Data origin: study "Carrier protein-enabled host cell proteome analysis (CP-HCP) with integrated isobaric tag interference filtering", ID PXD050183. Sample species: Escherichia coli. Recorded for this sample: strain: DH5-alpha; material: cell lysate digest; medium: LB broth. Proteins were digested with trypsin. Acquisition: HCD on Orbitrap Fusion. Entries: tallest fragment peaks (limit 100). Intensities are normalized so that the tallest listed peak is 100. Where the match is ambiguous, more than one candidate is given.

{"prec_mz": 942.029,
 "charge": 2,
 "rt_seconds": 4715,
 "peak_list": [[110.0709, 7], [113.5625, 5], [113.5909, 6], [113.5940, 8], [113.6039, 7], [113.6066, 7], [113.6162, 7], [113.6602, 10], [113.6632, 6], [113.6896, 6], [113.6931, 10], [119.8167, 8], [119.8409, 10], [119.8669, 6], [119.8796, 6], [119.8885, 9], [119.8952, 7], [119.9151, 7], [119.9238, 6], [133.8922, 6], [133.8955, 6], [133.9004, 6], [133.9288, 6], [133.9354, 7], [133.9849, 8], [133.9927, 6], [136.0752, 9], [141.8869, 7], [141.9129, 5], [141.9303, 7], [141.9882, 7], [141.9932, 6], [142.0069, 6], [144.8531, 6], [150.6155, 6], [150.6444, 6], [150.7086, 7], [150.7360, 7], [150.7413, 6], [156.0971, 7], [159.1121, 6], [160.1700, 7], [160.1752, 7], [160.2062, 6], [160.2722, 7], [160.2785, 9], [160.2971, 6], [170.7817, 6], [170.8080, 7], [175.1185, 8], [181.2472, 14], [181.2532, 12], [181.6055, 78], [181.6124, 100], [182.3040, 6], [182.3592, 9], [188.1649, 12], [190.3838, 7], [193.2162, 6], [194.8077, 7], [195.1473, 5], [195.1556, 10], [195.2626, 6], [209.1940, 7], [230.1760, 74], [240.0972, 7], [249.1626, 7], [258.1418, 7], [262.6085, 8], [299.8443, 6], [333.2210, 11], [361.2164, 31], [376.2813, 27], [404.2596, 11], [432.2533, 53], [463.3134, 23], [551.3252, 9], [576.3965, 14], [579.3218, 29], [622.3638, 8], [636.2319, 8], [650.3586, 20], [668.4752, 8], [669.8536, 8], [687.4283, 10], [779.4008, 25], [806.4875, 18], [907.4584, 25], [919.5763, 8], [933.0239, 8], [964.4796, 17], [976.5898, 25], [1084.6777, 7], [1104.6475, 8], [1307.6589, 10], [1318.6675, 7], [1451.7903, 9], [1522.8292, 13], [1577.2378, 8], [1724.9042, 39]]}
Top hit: (tmt)-MAFAEQGITELSK(tmt) (very high)
Modifications: a TMT 6/10/11-plex tag on the N-terminus and a TMT 6/10/11-plex tag on K13
Calculated mass: 1882.0276 Da
Matched intensity: 34%
Measured neutral mass: 1882.043 Da
Residues the ladder does not order: T9-E10
Annotated peaks: {"333.2210": "a(1)", "361.2164": "b(1)", "376.2813": "y(1)", "404.2596": "a(2)", "432.2533": "b(2)", "463.3134": "y(2)", "551.3252": "a(3)", "576.3965": "y(3)", "579.3218": "b(3)", "622.3638": "a(4)", "650.3586": "b(4)", "687.4283": "y(4)-18", "779.4008": "b(5)", "806.4875": "y(5)", "907.4584": "b(6)", "919.5763": "y(6)", "933.0239": "precursor-18^2+", "964.4796": "b(7)", "976.5898": "y(7)", "1104.6475": "y(8)", "1307.6589": "b(10)", "1451.7903": "y(11)", "1522.8292": "y(12)"}